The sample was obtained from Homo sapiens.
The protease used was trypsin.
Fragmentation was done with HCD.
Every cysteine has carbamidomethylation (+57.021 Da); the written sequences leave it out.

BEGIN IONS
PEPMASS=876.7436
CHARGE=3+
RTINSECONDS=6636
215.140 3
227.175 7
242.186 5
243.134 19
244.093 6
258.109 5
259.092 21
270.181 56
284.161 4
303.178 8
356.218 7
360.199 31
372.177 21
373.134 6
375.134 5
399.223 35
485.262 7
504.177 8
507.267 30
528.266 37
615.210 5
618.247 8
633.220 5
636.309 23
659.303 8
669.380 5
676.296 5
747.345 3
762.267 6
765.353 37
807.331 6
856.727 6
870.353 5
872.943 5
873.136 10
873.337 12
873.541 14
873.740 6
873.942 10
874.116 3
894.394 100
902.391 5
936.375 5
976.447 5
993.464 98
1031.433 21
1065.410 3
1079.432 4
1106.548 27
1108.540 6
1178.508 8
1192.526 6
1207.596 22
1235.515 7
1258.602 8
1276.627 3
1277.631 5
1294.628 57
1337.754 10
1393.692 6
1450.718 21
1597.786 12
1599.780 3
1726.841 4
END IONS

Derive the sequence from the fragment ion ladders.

Precursor m/z 876.7436 at 3+ works out to 2627.209 Da neutral mass.

The y series goes from the C-terminus, and its starting value is water plus a proton (19.018):
y2 303.178: +284.160 = maybe Q + R; order not shown
y3 360.199: +57.021 = G
y4 507.267: +147.068 = F
y5 636.309: +129.042 = E
y6 765.353: +129.044 = E
y7 894.394: +129.041 = E
y8 993.464: +99.070 = V
y9 1106.548: +113.084 = L/I
y10 1207.596: +101.048 = T
y11 1294.628: +87.032 = S
y12 1393.692: +99.064 = V
y13 1450.718: +57.026 = G
y14 1597.786: +147.068 = F
y15 1726.841: +129.055 = E
MH+ minus the last y ion: 901.38 = an unread stretch

From a start of one proton (1.007), the b ions read from the N-terminal end:
b2 270.181: +269.174 = maybe L/I + R; order not shown
b3 399.223: +129.042 = E
b4 528.266: +129.043 = E
b5 659.303: +131.037 = M
b7 902.391: +243.088 = maybe D + Q, or E + N, or G + W; order not shown
b8 1031.433: +129.042 = E
b9 1178.508: +147.075 = F
b10 1235.515: +57.007 = G

Result: {269.174}EEM{243.088}EFGVSTLVEEEFG{284.160}, incomplete where a mass is shown. I and L are not distinguished.

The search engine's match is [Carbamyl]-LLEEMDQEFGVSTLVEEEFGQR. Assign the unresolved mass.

269.174: [Carbamyl]-LL, 269.174 by calculation
243.088: DQ, 243.086 by calculation
284.160: QR, 284.160 by calculation
Calculated mass 2627.206 Da; observed 2627.209 Da.

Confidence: 0.99
Identified fragments: y2+ = 303.178 | y3+ = 360.199 | y4+ = 507.267 | y5+ = 636.309 | y6+ = 765.353 | y7+ = 894.394 | y8+ = 993.464 | y9+ = 1106.548 | y10+ = 1207.596 | y11+ = 1294.628 | y12+ = 1393.692 | y13+ = 1450.718 | y14+ = 1597.786 | y15+ = 1726.841 | b2+ = 270.181 | b3+ = 399.223 | b4+ = 528.266 | b5+ = 659.303 | b7+ = 902.391 | b8+ = 1031.433 | b9+ = 1178.508 | b10+ = 1235.515 | y6-H2O+ = 747.345 | y11-H2O+ = 1276.627 | a2+ = 242.186 | int. TL = 215.140 | int. LE = 243.134 | int. DQ = 244.093 | int. QE = 258.109 | int. EE = 259.092 | int. LEE = 372.177 | int. DQE = 373.134 | int. MDQ = 375.134 | int. EMDQ = 504.177